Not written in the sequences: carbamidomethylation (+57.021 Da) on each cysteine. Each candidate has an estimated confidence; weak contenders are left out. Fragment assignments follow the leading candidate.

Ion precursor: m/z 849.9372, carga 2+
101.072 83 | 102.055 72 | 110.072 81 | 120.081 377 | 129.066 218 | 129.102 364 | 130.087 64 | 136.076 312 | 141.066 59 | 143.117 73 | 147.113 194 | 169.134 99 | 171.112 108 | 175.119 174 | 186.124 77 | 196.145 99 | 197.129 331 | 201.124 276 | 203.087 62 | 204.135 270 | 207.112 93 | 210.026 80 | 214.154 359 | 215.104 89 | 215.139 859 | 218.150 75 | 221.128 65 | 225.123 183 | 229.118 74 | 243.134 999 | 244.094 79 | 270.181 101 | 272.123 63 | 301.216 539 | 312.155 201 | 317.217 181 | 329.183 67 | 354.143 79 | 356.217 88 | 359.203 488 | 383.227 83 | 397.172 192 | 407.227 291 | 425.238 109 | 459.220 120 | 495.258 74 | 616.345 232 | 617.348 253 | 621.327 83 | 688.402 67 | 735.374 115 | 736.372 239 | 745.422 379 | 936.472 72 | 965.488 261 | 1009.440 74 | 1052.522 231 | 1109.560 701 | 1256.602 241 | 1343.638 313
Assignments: 102.055 = a1, 120.081 = Imm-F, 129.102 = y1-H2O, 130.087 = y1-NH3, 136.076 = Imm-Y, 143.117 = int LG-CO, 147.113 = y1, 171.112 = int LG, 186.124 = y2-H2O, 201.124 = int IS, 204.135 = y2, 215.139 = a2, 225.123 = b2-H2O, 243.134 = b2, 317.217 = y3, 356.217 = b3, 425.238 = b4-H2O, 688.402 = y7, 745.422 = y8, 965.488 = y10, 1052.522 = y11, 1109.560 = y12, 1343.638 = y14
Ranking:
#1 EIISFGSGYGGNSLLGK | 99%
Calculated mass: 1697.8625 Da
Precursor mass error: -1.5 ppm
Intensity explained: 53%
Bonds covered: 10 of 16

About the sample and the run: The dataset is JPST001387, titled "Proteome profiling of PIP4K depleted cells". Sample: Homo sapiens. Sample conditions: strain: U2OS; material: cells. Protease used: trypsin. Data were collected on Q Exactive.